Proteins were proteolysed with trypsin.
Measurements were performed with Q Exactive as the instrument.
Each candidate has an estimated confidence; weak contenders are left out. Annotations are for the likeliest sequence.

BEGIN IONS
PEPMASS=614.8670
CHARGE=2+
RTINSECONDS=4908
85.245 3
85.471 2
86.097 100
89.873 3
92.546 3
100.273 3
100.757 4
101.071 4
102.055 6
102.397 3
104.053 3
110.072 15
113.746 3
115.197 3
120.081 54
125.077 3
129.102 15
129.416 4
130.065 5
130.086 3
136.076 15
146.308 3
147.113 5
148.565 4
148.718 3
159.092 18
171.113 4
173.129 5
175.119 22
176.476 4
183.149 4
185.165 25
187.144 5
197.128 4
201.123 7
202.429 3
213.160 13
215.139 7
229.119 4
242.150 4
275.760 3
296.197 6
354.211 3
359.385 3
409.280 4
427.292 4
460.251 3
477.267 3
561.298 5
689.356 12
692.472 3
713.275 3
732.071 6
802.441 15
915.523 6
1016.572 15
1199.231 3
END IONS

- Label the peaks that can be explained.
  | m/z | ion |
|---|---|
| 86.097 | Imm-L/I |
| 101.071 | Imm-Q |
| 171.113 | internal-LG |
| 173.129 | internal-VT-CO |
| 175.119 | y1 |
| 185.165 | a2 |
| 187.144 | internal-TL-CO |
| 197.128 | internal-TL-H2O |
| 201.123 | internal-VT |
| 213.160 | b2 |
| 215.139 | internal-TL |
| 242.150 | internal-LQ |
| 296.197 | b3-H2O |
| 409.280 | b4-H2O |
| 427.292 | b4 |
| 460.251 | y4 |
| 561.298 | y5 |
| 689.356 | y6 |
| 802.441 | y7 |
| 915.523 | y8 |
| 1016.572 | y9 |

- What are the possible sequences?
  LVTLLQTLGDR [secure, 99%]

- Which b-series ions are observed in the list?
  b2 and b4.

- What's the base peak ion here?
  Identity of m/z 86.097: Imm-L/I - the immonium ion of leucine or isoleucine.

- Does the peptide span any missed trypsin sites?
  Count: 0.

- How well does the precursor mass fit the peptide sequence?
  +0.6 ppm, based on a calculated m/z of 614.8666.